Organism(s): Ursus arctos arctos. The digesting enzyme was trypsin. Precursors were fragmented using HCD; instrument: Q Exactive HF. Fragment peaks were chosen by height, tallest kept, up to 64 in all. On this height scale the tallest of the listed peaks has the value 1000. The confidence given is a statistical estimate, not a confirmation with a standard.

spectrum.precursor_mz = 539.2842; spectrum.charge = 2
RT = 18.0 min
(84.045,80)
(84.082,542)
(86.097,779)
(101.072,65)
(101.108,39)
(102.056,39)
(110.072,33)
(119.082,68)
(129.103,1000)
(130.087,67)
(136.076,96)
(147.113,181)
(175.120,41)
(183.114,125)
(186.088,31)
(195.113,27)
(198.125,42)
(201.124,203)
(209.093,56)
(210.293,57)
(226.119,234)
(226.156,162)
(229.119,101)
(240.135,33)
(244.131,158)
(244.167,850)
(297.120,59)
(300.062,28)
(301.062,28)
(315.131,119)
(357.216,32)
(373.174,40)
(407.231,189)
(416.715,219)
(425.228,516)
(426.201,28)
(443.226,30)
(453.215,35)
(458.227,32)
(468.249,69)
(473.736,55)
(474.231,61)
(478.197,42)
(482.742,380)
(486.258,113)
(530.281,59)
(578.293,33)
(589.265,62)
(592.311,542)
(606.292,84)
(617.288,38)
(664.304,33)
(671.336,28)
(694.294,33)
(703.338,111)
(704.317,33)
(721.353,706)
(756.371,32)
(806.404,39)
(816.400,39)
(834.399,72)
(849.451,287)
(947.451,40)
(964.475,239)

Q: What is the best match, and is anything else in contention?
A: LDKEGQYPK
Estimated confidence: very high, 99%
Lower-ranked matches: nothing close

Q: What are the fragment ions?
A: 84.045 -> Imm-E-18; 84.082 -> Imm-K-17; 86.097 -> Imm-L/I; 101.072 -> Imm-Q; 101.108 -> Imm-K; 102.056 -> Imm-E; 129.103 -> y1-18; 130.087 -> y1-17; 136.076 -> Imm-Y; 147.113 -> y1; 186.088 -> int(GQ); 201.124 -> a2; 226.156 -> y2-18; 229.119 -> b2; 244.131 -> int(DK); 244.167 -> y2; 297.120 -> int(EGQ-18); 315.131 -> int(EGQ); 357.216 -> b3; 373.174 -> int(DKE); 407.231 -> y3; 416.715 -> y7-17^2; 425.228 -> y7^2; 443.226 -> int(KEGQ); 468.249 -> b4-18; 473.736 -> y8-18^2; 474.231 -> y8-17^2; 478.197 -> int(EGQY); 482.742 -> y8^2; 486.258 -> b4; 530.281 -> prec-18^2; 592.311 -> y5; 671.336 -> b6; 703.338 -> y6-18; 721.353 -> y6; 806.404 -> a7; 816.400 -> b7-18; 834.399 -> b7; 849.451 -> y7; 947.451 -> y8-17; 964.475 -> y8

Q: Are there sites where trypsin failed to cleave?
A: 1 missed: after K3.

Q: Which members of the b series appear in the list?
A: b2, b3, b4, b6 and b7.

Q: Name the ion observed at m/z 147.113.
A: For m/z 147.113, the assignment is y1: the last residue (K), charge 1+.

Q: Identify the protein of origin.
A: Complement C3 (C3, A0A8M1FPW0, Ursus maritimus), residues 679 to 687.